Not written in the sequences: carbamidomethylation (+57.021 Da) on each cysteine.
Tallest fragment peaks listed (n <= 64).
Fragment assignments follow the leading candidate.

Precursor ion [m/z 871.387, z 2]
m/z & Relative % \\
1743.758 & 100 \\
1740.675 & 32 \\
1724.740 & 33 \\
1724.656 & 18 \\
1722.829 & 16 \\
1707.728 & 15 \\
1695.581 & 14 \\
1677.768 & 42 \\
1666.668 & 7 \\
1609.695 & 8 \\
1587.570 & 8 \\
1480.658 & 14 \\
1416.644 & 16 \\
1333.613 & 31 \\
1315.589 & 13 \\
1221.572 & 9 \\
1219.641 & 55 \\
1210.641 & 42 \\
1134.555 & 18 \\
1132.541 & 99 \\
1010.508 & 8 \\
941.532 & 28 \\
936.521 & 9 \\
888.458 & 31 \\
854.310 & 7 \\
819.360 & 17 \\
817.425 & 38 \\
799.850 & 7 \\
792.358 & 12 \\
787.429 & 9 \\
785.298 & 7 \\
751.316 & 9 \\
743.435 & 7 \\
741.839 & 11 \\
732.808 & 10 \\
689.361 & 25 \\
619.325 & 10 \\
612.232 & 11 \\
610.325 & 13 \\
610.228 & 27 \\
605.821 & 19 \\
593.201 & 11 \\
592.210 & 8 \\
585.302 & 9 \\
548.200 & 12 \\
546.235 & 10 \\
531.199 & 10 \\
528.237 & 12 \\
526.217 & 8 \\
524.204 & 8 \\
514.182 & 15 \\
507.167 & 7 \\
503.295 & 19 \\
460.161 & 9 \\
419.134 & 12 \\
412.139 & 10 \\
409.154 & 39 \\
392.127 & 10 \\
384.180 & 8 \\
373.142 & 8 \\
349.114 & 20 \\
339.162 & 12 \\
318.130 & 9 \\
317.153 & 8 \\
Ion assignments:
m/z 1132.54: y10
m/z 409.15: b3
m/z 817.43: y7
m/z 1333.61: y12
m/z 888.46: y8
m/z 610.23: b5
m/z 689.36: y6
m/z 503.30: y4
m/z 1480.66: y13
m/z 1315.59: y12-H2O
m/z 593.20: b5-NH3
m/z 392.13: b3-NH3
m/z 592.21: b5-H2O
m/z 1609.70: y14-H2O
m/z 854.31: b7
Match: NFM[+15.9949]NSPM[+15.9949]AQADWVAK (99%)
Modified residues: oxidation on M3 and oxidation on M7
Molecular formula: C75H112N20O24S2
Share of listed intensity explained: 32%
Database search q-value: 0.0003
Protein match: Myosin-11 (Myh11, O08638)
Residues: 19-33
Organism: Mus musculus
Measured neutral mass: 1740.759 Da
Order taken from the database: N1-F2, N4-S5, P6-M7, A10-D11, W12-K15

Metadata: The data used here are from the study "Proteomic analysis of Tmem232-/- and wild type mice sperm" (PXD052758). The sample derives from Mus musculus. Conditions of this sample: material: sperm from caudal epididymis; time: 8 weeks old; multiplexed genotypes: Tmem232 knockout and wild type. Protease: trypsin. Note that the instrument was timsTOF Pro. Fragments with a clear isotope pattern were recalculated as singly charged ions.